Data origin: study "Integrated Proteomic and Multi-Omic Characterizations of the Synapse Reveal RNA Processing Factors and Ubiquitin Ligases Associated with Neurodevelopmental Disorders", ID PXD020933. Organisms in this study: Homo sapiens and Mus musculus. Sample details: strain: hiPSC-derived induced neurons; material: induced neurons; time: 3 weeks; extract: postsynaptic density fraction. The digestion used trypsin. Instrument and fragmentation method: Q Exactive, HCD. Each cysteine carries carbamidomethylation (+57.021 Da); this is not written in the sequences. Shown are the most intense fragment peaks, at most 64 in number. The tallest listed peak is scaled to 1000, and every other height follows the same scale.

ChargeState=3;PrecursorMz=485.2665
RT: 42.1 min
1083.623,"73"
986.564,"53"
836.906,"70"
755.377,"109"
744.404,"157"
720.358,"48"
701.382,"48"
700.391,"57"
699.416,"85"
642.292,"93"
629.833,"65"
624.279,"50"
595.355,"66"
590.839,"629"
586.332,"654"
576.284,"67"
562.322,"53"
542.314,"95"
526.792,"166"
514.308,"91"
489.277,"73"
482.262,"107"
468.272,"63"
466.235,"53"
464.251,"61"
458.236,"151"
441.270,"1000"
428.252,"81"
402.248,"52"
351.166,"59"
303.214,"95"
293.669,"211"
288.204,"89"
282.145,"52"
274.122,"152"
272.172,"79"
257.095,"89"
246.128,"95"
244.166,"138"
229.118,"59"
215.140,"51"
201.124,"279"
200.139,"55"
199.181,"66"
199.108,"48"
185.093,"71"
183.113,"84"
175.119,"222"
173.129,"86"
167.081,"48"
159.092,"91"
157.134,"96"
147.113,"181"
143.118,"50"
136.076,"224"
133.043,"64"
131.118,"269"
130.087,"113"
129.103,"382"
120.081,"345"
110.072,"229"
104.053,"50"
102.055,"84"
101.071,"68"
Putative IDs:
* ICPPSSLLPADRK (prob. 99%)
Modifications: only the fixed ones | Precursor mass error: +1.2 ppm | Matched intensity: 45% | Bonds covered: 9 of 12 | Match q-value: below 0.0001 | Measured neutral mass: 1452.778 Da
Assigned peaks:
y1-H2O	129.103
y1-NH3	130.087
immonium C(cam)	133.043
y1	147.113
internal-PS-H2O	167.081
internal-SL-CO	173.129
internal-SL-H2O	183.113
internal-PS	185.093
internal-SL	201.124
a2	246.128
b2	274.122
internal-PPS	282.145
y5(2+)	293.669
y2	303.214
internal-PPSSL	482.262
y4	489.277
y10(2+)	542.314
y5	586.332
y11(2+)	590.839
b6-H2O	624.279
b6	642.292
y6	699.416
b7	755.377
y9	986.564
y10	1083.623